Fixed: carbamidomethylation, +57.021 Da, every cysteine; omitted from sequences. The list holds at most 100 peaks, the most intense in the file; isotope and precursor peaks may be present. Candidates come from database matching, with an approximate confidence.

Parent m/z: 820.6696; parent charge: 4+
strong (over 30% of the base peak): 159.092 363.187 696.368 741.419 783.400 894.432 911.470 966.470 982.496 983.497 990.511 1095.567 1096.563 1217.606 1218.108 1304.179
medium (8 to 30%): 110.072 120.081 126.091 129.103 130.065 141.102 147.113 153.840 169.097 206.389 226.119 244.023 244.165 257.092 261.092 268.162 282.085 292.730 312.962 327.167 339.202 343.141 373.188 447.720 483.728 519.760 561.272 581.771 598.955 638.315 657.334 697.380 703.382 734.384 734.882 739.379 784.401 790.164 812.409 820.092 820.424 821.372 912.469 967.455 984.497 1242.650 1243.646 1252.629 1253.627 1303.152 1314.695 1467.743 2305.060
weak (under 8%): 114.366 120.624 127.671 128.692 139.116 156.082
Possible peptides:
- (+43.01)-WSSSLLAAPSFHSPEKLGVFLAQSPHVSEK: 0.70
- WSSSLLAAPSFHSPEK(+43.01)LGVFLAQSPHVSEK: 0.20
The peaks do not settle the modification site.
Peak identities for the first candidate: 147.11 y(1), 363.19 y(3), 696.37 y(6), 783.40 y(7), 982.50 y(9), 1242.65 y(11), 697.38 y(19)+++, 129.10 y(1)-H2O, 894.43 y(8)-NH3, 447.72 y(8)-NH3++, 327.17 int(AAPS), 110.07 immonium H, 120.08 immonium F, 159.09 immonium W, 784.40 y(7) M+1, 983.50 y(9) M+1, 984.50 y(9) M+2, 1243.65 y(11) M+1

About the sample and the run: The origin of the sample is Homo sapiens. The proteins underwent trypsin digestion. The technique used to fragment the peptides was HCD.